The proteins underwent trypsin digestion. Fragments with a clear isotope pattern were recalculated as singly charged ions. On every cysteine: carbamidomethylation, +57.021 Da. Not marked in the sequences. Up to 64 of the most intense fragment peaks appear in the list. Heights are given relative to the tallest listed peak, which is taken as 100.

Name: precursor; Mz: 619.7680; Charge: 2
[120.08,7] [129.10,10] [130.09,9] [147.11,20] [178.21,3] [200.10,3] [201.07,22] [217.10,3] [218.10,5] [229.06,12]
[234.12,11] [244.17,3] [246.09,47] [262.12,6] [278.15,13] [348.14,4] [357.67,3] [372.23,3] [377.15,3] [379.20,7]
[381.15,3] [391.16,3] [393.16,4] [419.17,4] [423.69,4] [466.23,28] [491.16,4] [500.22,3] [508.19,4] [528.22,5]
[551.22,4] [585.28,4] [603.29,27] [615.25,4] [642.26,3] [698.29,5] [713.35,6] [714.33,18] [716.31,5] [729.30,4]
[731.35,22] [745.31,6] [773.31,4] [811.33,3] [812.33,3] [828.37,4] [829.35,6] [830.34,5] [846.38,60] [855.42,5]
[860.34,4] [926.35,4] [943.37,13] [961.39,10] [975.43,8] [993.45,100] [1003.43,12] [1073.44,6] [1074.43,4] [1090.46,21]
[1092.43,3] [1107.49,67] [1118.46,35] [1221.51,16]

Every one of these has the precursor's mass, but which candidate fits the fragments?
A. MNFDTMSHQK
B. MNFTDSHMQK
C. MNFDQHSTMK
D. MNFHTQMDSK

Option C, MNFDQHSTMK. Matched b and y ions by option: 10 for A, 8 for B, 17 for C and 8 for D.

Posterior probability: 99%
What each peak is: y1 147.11, y2 278.15, y3 379.20, y4 466.23, y5 603.29, y6 731.35, y7 846.38, y7^2 423.69, y8 993.45, y9 1107.49, b2 246.09, b3 393.16, b4 508.19, b6 773.31, b7 860.34, b8 961.39, b9 1092.43, y1-18 129.10, y1-17 130.09, y5-18 585.28, y6-18 713.35, y6-17 714.33, y6-17^2 357.67, y7-18 828.37, y7-17 829.35, y9-17 1090.46, b2-17 229.06, b4-17 491.16, b8-18 943.37, a2 218.10, a6 745.31, NF-28 internal 234.12, NF internal 262.12, NFD internal 377.15, DQH internal 381.15, FDQ internal 391.16, FDQH internal 528.22, F immonium 120.08